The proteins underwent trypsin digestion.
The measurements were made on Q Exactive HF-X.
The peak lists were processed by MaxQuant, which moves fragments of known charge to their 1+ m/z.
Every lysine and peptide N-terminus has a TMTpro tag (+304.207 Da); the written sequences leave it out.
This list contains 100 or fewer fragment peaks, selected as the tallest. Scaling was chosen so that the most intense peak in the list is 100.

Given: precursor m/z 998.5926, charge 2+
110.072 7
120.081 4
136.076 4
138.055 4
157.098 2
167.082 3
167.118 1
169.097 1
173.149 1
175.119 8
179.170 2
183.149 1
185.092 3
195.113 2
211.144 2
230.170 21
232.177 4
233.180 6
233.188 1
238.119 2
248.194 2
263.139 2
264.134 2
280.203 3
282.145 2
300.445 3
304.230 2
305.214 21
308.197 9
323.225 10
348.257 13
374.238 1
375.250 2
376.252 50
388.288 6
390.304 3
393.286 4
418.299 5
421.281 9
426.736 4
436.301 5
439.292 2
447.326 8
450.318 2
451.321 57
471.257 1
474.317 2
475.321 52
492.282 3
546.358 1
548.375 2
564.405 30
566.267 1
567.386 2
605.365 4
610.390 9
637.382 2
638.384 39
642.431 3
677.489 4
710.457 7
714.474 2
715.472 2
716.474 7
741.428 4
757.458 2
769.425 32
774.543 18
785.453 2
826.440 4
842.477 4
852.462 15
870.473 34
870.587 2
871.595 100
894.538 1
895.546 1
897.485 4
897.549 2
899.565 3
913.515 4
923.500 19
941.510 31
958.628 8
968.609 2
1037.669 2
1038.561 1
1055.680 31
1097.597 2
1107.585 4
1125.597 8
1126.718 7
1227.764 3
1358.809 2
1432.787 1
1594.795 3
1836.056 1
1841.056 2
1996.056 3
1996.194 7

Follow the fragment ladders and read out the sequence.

The precursor at m/z 998.5926, charge 2+, has a neutral mass of 1995.171 Da.

In the y series, reading runs from the C-terminus and begins at water plus a proton (19.018):
y1 451.321: +432.303 = K(+304.21)
y2 564.405: +113.084 = L/I
y3 677.489: +113.084 = L/I
y4 774.543: +97.054 = P
y5 871.595: +97.052 = P
y6 958.628: +87.033 = S
y7 1055.680: +97.052 = P
y8 1126.718: +71.038 = A
y9 1227.764: +101.046 = T
y10 1358.809: +131.045 = M
The gap from the last y ion to the whole peptide (MH+) is 637.37, which corresponds to a gap (could be F + W, after taking off the terminal +304.21, in either order)

From a start of one proton (1.007), the b ions read from the N-terminal end:
b1 376.252: +375.245 = A with the terminal +304.21
b2 475.321: +99.069 = V
b3 638.384: +163.063 = Y
b4 769.425: +131.041 = M
b5 870.473: +101.048 = T
b6 941.510: +71.037 = A
b7 1038.561: +97.051 = P
b8 1125.597: +87.036 = S
b? 1432.787: +307.190 = residues left unassigned
Gap from the last b ion to MH+ - H2O: 545.38 = a gap (could be K(+304.21) + L/I, in either order)

Match: AVYMTAPSPPIIK, calculated mass 1995.172 Da. The ladders do not distinguish L from I.

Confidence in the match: 99%
Peak labels: y5 = 871.60, y1 = 451.32, b2 = 475.32, b1 = 376.25, b3 = 638.38, b5 = 870.47, b4 = 769.43, b6 = 941.51, y7 = 1055.68, y2 = 564.41, whole tag = 305.21, b6-H2O = 923.50, y4 = 774.54, b5-H2O = 852.46, a1 = 348.26, int. PPI = 308.20, a3 = 610.39, int. PPII = 421.28, a2 = 447.33, b8 = 1125.60, y6 = 958.63, precursor = 1996.19, y8 = 1126.72, b8-H2O = 1107.59, a4 = 741.43, a5 = 842.48, y3 = 677.49, int. PSPPII = 605.37, imm(Y) = 136.08, a6 = 913.52, y9 = 1227.76, int. PS-H2O = 167.08, int. PS = 185.09, int. PSPPI = 492.28, y7-H2O = 1037.67, a8 = 1097.60, int. PSP = 282.15, int. PI = 211.14, int. PSP-H2O = 264.13, int. VY = 263.14, int. PP = 195.11, y10 = 1358.81, int. PS-CO = 157.10, int. PI-CO = 183.15, int. PP-CO = 167.12, b11 = 1432.79, int. AP = 169.10, b7 = 1038.56